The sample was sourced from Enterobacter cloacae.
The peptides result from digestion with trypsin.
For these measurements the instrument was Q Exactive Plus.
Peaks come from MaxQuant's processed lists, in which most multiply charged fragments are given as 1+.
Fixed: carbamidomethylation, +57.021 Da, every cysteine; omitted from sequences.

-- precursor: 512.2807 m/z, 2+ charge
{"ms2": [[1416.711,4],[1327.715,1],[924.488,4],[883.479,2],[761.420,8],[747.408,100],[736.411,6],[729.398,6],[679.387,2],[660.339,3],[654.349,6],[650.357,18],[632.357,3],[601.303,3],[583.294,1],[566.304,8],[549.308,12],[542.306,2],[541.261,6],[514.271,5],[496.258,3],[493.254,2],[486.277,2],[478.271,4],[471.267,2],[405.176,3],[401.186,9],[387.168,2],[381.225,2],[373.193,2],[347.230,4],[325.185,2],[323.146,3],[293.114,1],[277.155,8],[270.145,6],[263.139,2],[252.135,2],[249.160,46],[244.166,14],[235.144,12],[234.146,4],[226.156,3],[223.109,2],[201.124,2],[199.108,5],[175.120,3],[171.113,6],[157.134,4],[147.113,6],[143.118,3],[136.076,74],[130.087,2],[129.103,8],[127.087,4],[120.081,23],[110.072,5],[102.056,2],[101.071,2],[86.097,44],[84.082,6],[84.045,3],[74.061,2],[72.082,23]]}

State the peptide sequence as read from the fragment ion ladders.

Precursor: m/z 512.2807; charge: 2+; neutral mass: 1022.547 Da.

Series: y; read from: C-terminus; start: water plus a proton (19.018):
y1 147.113: +128.095 = K
y2 234.146: +87.033 = S
y3 347.230: +113.084 = L/I
y4 478.271: +131.041 = M
y5 549.308: +71.037 = A
y6 650.357: +101.049 = T
y7 747.408: +97.051 = P
Final y -> MH+: 276.15 = a gap, perhaps L/I + Y

These singly charged ions give only part of the sequence: [gap 276.15]PTAMLSK. Each L may be isoleucine.

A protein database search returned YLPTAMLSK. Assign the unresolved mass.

- YL: calculated 276.147, observed 276.15
Peptide mass: 1022.547 Da (calculated).

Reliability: 99%
Fragment assignments:
mz,ion
74.061,immonium T
84.082,immonium K-NH3
86.097,immonium L/I
129.103,y1-H2O
130.087,y1-NH3
136.076,immonium Y
147.113,y1
171.113,int PT-CO
199.108,int PT
201.124,int LS
234.146,y2
249.160,a2
252.135,int PTA-H2O
270.145,int PTA
277.155,b2
347.230,y3
401.186,int PTAM
478.271,y4
514.271,int PTAML
549.308,y5
601.303,int PTAMLS
650.357,y6
729.398,y7-H2O
747.408,y7